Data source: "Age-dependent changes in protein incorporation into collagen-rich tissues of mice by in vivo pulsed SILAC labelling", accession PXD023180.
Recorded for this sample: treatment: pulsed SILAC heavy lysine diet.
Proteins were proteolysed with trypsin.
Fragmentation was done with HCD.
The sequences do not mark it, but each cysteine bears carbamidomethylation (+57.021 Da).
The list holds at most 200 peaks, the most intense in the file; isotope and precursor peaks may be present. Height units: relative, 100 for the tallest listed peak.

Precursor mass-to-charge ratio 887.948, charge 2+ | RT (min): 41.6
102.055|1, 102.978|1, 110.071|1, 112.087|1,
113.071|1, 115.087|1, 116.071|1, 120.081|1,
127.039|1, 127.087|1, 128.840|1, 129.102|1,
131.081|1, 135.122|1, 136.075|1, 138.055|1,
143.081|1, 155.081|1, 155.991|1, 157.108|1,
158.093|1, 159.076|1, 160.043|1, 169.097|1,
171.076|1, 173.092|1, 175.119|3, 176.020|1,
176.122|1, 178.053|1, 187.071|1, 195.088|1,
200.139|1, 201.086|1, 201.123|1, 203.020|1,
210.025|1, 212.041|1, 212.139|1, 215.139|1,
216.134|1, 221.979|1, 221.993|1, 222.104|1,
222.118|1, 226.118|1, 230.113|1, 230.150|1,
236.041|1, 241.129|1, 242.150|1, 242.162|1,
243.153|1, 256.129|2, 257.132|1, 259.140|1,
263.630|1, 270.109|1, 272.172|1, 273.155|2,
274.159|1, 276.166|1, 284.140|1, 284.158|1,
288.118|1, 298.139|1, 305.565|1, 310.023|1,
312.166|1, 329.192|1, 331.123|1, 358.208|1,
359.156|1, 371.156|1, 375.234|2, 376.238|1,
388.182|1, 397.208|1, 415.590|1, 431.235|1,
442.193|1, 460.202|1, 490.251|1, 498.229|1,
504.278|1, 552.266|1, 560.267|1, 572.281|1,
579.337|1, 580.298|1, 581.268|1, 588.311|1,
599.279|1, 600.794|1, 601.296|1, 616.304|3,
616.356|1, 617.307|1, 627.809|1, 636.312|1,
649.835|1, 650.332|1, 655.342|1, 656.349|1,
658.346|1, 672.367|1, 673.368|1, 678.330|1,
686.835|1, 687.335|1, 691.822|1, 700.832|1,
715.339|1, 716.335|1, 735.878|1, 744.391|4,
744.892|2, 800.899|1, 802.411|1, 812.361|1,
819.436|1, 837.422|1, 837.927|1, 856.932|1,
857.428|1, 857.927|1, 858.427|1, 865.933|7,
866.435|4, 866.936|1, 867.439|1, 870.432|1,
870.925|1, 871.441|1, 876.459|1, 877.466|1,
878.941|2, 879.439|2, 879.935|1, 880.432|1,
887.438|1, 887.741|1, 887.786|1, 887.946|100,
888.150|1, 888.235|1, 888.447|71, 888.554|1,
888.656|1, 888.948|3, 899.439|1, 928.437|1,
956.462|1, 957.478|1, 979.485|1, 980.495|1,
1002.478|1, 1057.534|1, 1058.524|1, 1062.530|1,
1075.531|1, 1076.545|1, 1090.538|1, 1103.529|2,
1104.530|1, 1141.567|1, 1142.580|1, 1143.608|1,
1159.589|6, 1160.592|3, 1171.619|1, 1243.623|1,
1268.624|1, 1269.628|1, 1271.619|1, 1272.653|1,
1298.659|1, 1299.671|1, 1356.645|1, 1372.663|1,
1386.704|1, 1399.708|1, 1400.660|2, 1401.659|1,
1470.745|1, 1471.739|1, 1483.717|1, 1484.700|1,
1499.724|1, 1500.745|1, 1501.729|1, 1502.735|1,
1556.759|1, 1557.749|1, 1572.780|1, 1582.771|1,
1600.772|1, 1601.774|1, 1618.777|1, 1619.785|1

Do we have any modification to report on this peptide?
The answer is no.

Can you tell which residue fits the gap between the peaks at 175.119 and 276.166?
Between the peaks lies a gap of 101.047, matching threonine (T), for which the residue mass is 101.048.

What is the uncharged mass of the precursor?
The m/z less the proton mass (1.00728), all multiplied by 2, is 1773.881 Da.

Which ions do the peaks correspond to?
m/z 175.119: y1 +R
m/z 276.166: y2 +T
m/z 375.234: y3 +V
m/z 504.278: y4 +E
m/z 672.367: y6 +PA
m/z 819.436: y7 +F
m/z 876.459: y8 +G
m/z 1062.530: y9 +W
m/z 1159.589: y10 +P
m/z 580.298: y10(2+)
m/z 658.346: y11(2+) +R
m/z 744.391: y13(2+) +AT
m/z 837.422: y15(2+) +GE
m/z 159.076: b2 +TG
m/z 288.118: b3 +E
m/z 359.156: b4 +A
m/z 460.202: b5 +T
m/z 616.304: b6 +R
m/z 899.439: b8 +PW
m/z 956.462: b9 +G
m/z 1103.529: b10 +F
m/z 552.266: b10(2+)
m/z 600.794: b11(2+) +P
m/z 1271.619: b12 +A
m/z 636.312: b12(2+)
m/z 1400.660: b13 +E
m/z 700.832: b13(2+)
m/z 1499.724: b14 +V
m/z 1600.772: b15 +T
m/z 157.108: y1-18
m/z 158.093: y1-17
m/z 259.140: y2-17
m/z 358.208: y3-17
m/z 655.342: y6-17
m/z 802.411: y7-17
m/z 1298.659: y11-17
m/z 649.835: y11-17(2+)
m/z 1399.708: y12-17
m/z 1470.745: y13-17
m/z 735.878: y13-17(2+)
m/z 270.109: b3-18
m/z 442.193: b5-18
m/z 599.279: b6-17
m/z 691.822: b13-18(2+)
m/z 1582.771: b15-18
m/z 131.081: a2
m/z 588.311: a6
m/z 871.441: a8
m/z 1075.531: a10
m/z 1243.623: a12
m/z 1372.663: a13
m/z 1471.739: a14
m/z 1572.780: a15
m/z 878.941: parent-18(2+)
m/z 887.946: parent(2+)
m/z 155.081: int(AT-18)
m/z 169.097: int(PA)
m/z 173.092: int(AT)
m/z 187.071: int(GE)
m/z 201.086: int(EA)
m/z 201.123: int(VT)
m/z 284.140: int(PW)
m/z 298.139: int(PAE)
m/z 329.192: int(ATR)
m/z 397.208: int(PAEV)
m/z 102.055: E immonium
m/z 112.087: R-17 immonium
m/z 120.081: F immonium
m/z 176.122: y1 isotope
m/z 376.238: y3 isotope
m/z 601.296: b11(2+) isotope
m/z 617.307: b6 isotope
m/z 650.332: y11-17(2+) isotope
m/z 656.349: y6-17 isotope
m/z 673.368: y6 isotope
m/z 744.892: y13(2+) isotope
m/z 837.927: y15(2+) isotope
m/z 877.466: y8 isotope
m/z 879.439: parent-18(2+) isotope
m/z 879.935: parent-18(2+) 2nd isotope
m/z 880.432: parent-18(2+) 3rd isotope
m/z 888.447: parent(2+) isotope
m/z 888.948: parent(2+) 2nd isotope
m/z 957.478: b9 isotope
m/z 1076.545: a10 isotope
m/z 1104.530: b10 isotope
m/z 1160.592: y10 isotope
m/z 1299.671: y11-17 isotope
m/z 1401.659: b13 isotope
m/z 1500.745: b14 isotope
m/z 1601.774: b15 isotope

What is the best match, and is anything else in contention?
TGEATRPWGFPAEVTR
Chance of being right: 99%